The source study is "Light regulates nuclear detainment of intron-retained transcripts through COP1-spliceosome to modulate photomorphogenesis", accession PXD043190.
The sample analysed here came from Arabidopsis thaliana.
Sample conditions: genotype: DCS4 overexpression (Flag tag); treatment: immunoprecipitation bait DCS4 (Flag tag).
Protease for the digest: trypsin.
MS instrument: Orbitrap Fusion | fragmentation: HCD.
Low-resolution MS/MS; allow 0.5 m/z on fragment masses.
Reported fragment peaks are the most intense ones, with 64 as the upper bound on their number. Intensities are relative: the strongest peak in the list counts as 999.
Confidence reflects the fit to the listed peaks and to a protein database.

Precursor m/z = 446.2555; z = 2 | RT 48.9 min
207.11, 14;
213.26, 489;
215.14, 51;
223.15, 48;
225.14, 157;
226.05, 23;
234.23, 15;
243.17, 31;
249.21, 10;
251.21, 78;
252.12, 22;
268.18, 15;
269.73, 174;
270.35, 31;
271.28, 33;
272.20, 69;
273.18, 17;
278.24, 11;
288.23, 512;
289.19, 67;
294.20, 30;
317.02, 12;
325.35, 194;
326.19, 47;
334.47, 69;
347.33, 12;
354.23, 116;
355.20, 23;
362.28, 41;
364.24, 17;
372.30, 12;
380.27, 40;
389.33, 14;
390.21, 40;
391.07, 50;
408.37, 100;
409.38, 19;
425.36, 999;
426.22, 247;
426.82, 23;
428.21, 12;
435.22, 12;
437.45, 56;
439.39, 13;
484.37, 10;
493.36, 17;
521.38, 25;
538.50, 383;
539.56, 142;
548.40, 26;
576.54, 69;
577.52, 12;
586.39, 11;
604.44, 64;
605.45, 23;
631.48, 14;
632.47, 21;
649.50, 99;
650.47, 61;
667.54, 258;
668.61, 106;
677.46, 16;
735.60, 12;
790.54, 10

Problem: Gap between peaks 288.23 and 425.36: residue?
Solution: Observed 137.13, residue mass 137.06, matched to histidine (H).

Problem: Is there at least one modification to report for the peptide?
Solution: Yes. The peptide carries the following: cyclisation to pyroglutamate on the N-terminus.

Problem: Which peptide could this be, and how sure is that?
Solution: (pyro)-QLEIHLR
ID confidence: 99%

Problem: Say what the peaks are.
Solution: 225.14 [b2] | 269.73 [y4^2] | 271.28 [y2-NH3] | 288.23 [y2] | 325.35 [y5-H2O^2] | 334.47 [y5^2] | 354.23 [b3] | 355.20 [b3+i] | 408.37 [y3-NH3] | 409.38 [y3-NH3+i] | 425.36 [y3] | 426.22 [y3+i] | 437.45 [precursor-H2O^2] | 521.38 [y4-NH3] | 538.50 [y4] | 539.56 [y4+i] | 604.44 [b5] | 605.45 [b5+i] | 649.50 [y5-H2O] | 667.54 [y5] | 668.61 [y5+i]

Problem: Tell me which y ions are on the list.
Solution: y2, y3, y4 and y5.

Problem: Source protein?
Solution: ATP-dependent RNA helicase DEAH11, chloroplastic (At4g01020, P0CE10), residues 1477 to 1483 (shared; other genes: 7).